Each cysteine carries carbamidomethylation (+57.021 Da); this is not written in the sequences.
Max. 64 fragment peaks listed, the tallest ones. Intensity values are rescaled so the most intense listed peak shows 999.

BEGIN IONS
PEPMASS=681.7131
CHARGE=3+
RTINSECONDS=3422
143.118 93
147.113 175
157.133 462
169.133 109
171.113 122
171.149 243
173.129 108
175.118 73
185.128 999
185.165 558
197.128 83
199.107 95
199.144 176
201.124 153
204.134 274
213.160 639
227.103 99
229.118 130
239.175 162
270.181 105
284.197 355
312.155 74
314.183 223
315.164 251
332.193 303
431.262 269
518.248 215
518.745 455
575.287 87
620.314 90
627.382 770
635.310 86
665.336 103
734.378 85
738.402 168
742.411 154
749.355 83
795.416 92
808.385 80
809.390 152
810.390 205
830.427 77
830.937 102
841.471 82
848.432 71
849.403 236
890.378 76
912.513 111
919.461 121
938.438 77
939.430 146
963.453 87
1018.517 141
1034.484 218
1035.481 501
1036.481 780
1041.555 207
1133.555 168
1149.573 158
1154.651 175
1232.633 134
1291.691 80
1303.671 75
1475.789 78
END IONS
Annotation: 185.128: b(2) | 627.382: y(6) | 157.133: a(2) | 284.197: b(3) | 332.193: y(3) | 204.134: y(2) | 431.262: y(4) | 315.164: y(3)-17 | 314.183: y(3)-18 | 1041.555: y(10) | 147.113: y(1) | 1154.651: y(11) | 738.402: y(14)^2 | 742.411: y(7) | 912.513: y(9) | 270.181: int(AVV) | 830.937: y(16)^2 | 795.416: y(15)^2 | 635.310: int(PSHLEA) | 841.471: y(8) | 1291.691: y(12) | 1475.789: y(14) | 312.155: int(VDP)
Peptide call: IAVVANPSHLEAVDPVVQGK - secure
Mods: none
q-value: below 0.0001
Source protein: oxoglutarate dehydrogenase (succinyl-transferring) (DPMN_024570, A0A9D4LPE3)
Residues: 225-244
Stretches of unproven order: I1-A2, P7-S8, P15-V16

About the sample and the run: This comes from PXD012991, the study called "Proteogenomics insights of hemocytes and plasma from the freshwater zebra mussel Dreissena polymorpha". Derived from Dreissena polymorpha. Protease used: trypsin. Analysis was carried out on Q Exactive.